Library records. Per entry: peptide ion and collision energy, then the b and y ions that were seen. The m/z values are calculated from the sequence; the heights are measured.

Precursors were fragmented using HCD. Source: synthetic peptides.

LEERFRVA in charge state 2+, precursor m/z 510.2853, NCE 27
189.12 : 3.0 (y2),
243.13 : 7.0 (b2),
324.70 : 15.0 (y5++),
338.18 : 2.0 (b5++),
389.22 : 100.0 (y6++),
416.23 : 18.0 (b6++),
465.76 : 5.0 (b7++),
492.29 : 7.0 (y4)

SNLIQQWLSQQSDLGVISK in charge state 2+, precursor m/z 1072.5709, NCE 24
147.11 : 5.9 (y1),
202.08 : 12.9 (b2),
234.14 : 38.8 (y2),
315.17 : 61.2 (b3),
347.23 : 52.9 (y3),
428.25 : 35.3 (b4),
446.30 : 8.2 (y4),
503.32 : 31.8 (y5),
556.31 : 16.5 (b5),
616.40 : 16.5 (y6),
684.37 : 23.5 (b6),
731.43 : 12.9 (y7),
794.92 : 2.4 (y14++),
818.46 : 29.4 (y8),
858.95 : 22.4 (y15++),
870.45 : 34.1 (b7),
915.49 : 10.6 (y16++),
946.52 : 25.9 (y9),
972.03 : 4.7 (y17++),
983.53 : 30.6 (b8),
1070.56 : 8.2 (b9),
1074.58 : 23.5 (y10),
1161.61 : 100.0 (y11),
1198.62 : 5.9 (b10),
1274.70 : 65.9 (y12),
1326.68 : 9.4 (b11),
1413.71 : 3.5 (b12),
1460.77 : 54.1 (y13),
1528.74 : 4.7 (b13),
1588.83 : 35.3 (y14),
1641.82 : 4.7 (b14),
1698.84 : 3.5 (b15),
1716.89 : 31.8 (y15),
1797.91 : 9.4 (b16),
1829.98 : 3.5 (y16),
1911.00 : 7.1 (b17)

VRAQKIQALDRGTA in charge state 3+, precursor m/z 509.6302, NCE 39
256.18 : 16.0 (b2),
327.21 : 14.0 (b3),
348.73 : 32.0 (b6++),
404.23 : 5.0 (y4),
455.27 : 43.0 (b4),
519.25 : 8.0 (y5),
583.37 : 100.0 (b5),
632.34 : 9.0 (y6),
668.89 : 8.0 (b12++),
696.45 : 5.0 (b6),
703.37 : 13.0 (y7),
831.43 : 94.0 (y8),
944.52 : 10.0 (y9)

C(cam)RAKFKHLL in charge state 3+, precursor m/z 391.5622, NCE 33
132.10 : 57.5 (y1),
194.59 : 3.4 (b3++),
245.19 : 23.0 (y2),
258.64 : 8.0 (b4++),
317.14 : 49.4 (b2),
329.21 : 4.6 (y5++),
332.17 : 8.0 (b5++),
382.24 : 25.3 (y3),
388.18 : 26.4 (b3),
396.22 : 27.6 (b6++),
464.75 : 95.4 (b7++),
510.34 : 12.6 (y4),
516.27 : 55.2 (b4),
521.29 : 31.0 (b8++),
657.41 : 8.0 (y5),
663.34 : 33.3 (b5),
791.43 : 100.0 (b6),
928.49 : 3.4 (b7)

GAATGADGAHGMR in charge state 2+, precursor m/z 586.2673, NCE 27
129.07 : 10.7 (b2),
175.12 : 7.1 (y1),
200.10 : 25.0 (b3),
301.15 : 17.9 (b4),
358.17 : 7.1 (b5),
363.18 : 25.0 (y3),
407.68 : 3.6 (y8++),
429.21 : 7.1 (b6),
436.20 : 32.2 (y9++),
486.72 : 100.0 (y10++),
500.24 : 17.9 (y4),
522.24 : 64.3 (y11++),
544.24 : 7.1 (b7),
557.76 : 3.6 (y12++),
571.28 : 3.6 (y5),
628.30 : 39.3 (y6),
743.33 : 42.8 (y7),
809.35 : 10.7 (b10),
814.36 : 21.4 (y8),
866.38 : 3.6 (b11),
871.38 : 89.3 (y9),
972.43 : 32.2 (y10),
997.42 : 3.6 (b12),
1043.47 : 7.1 (y11)

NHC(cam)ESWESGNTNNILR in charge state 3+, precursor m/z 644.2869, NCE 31
175.12 : 48.0 (y1),
252.11 : 56.0 (b2),
288.20 : 32.0 (y2),
401.29 : 12.0 (y3),
412.14 : 12.0 (b3),
515.33 : 24.0 (y4),
541.18 : 24.0 (b4),
628.21 : 60.0 (b5),
629.37 : 52.0 (y5),
730.42 : 52.0 (y6),
814.29 : 44.0 (b6),
844.46 : 36.0 (y7),
901.48 : 36.0 (y8),
943.34 : 32.0 (b7),
988.52 : 100.0 (y9),
1117.56 : 20.0 (y10)